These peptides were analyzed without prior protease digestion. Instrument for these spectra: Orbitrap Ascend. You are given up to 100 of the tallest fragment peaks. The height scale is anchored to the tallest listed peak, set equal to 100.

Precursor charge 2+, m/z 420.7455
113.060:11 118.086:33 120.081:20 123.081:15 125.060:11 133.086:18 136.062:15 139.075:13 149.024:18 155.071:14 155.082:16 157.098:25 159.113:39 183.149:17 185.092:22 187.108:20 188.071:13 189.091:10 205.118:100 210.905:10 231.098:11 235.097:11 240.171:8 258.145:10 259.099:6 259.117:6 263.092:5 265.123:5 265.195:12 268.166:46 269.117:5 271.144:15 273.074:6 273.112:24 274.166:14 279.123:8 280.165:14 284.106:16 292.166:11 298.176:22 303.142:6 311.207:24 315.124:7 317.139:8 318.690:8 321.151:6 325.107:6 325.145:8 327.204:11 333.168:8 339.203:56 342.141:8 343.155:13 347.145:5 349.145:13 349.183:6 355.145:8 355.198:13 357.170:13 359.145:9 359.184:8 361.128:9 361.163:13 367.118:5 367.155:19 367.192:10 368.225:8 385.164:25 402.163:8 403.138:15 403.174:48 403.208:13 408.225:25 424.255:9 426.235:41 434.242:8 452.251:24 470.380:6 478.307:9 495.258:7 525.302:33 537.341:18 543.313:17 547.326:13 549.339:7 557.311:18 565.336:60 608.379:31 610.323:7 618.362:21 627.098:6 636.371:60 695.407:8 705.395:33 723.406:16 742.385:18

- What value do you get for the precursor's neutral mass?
  By the relation M = (m/z − 1.00728) × 2, M is 839.476 Da.

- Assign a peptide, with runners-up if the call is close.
  1. SPLPGLASV	0.99

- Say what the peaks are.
  - y1, 118.086
- a2, 157.098
- b2, 185.092
- y2-H2O, 187.108
- y2, 205.118
- y3-H2O, 258.145
- int LPG, 268.166
- b3-H2O, 280.165
- b3, 298.176
- int PGLA, 339.203
- a5, 424.255
- int PGLAS, 426.235
- b5-H2O, 434.242
- b5, 452.251
- y6-H2O, 525.302
- a6, 537.341
- y6, 543.313
- b6-H2O, 547.326
- int PLPGLA, 549.339
- b6, 565.336
- a7, 608.379
- b7-H2O, 618.362
- b7, 636.371
- a8, 695.407
- b8-H2O, 705.395
- b8, 723.406

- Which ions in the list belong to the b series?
  b2, b3, b5, b6, b7 and b8.

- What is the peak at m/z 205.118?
  The peak at m/z 205.118 is the ion y2, which here means the last 2 residues (SV), charge 1+.

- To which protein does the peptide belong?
  Fos-related antigen 2 (FOSL2, P15408), residues 83 to 91.

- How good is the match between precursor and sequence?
  +1.4 ppm, based on a calculated m/z of 420.7449.